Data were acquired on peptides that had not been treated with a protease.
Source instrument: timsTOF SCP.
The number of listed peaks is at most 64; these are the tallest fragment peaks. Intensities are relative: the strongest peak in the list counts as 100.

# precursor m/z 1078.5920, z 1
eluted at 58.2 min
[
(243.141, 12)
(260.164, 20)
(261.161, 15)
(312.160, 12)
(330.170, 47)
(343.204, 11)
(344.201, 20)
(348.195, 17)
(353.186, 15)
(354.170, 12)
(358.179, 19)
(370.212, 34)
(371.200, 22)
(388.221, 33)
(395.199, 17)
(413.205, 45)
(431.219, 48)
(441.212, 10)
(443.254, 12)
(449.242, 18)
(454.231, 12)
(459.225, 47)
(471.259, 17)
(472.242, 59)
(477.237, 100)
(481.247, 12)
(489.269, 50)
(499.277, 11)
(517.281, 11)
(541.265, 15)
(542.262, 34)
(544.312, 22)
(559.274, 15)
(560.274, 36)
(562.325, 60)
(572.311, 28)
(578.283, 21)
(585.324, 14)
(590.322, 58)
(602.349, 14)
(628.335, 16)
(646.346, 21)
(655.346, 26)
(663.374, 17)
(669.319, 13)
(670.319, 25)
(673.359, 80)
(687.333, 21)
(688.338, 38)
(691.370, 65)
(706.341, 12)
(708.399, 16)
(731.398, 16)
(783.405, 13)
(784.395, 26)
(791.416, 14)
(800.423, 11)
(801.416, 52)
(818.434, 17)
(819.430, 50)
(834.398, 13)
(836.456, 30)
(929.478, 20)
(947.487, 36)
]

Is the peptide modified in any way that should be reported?
No, none to report.

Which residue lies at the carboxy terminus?
Leucine or isoleucine, written L/I.

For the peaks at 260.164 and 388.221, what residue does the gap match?
They sit 128.057 apart, and that matches glutamine (Q) (residue mass 128.059).

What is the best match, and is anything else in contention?
FLSELTQQL
Probability correct: 0.99
Other contenders: nothing close

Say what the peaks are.
260.164 y2
388.221 y3
489.269 y4
602.349 y5
731.398 y6
818.434 y7
261.161 b2
348.195 b3
477.237 b4
590.322 b5
691.370 b6
819.430 b7
947.487 b8
370.212 y3-H2O
471.259 y4-H2O
472.242 y4-NH3
585.324 y5-NH3
800.423 y7-H2O
459.225 b4-H2O
572.311 b5-H2O
673.359 b6-H2O
801.416 b7-H2O
929.478 b8-H2O
449.242 a4
562.325 a5
663.374 a6
312.160 internal LSE-H2O
330.170 internal LSE
343.204 internal LTQ
358.179 internal TQQ
431.219 internal SELT
443.254 internal LSEL

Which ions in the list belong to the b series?
b2, b3, b4, b5, b6, b7 and b8.

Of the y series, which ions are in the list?
y2, y3, y4, y5, y6 and y7.

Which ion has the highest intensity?
Identity of m/z 477.237: b4 - the first 4 residues (FLSE), charge 1+.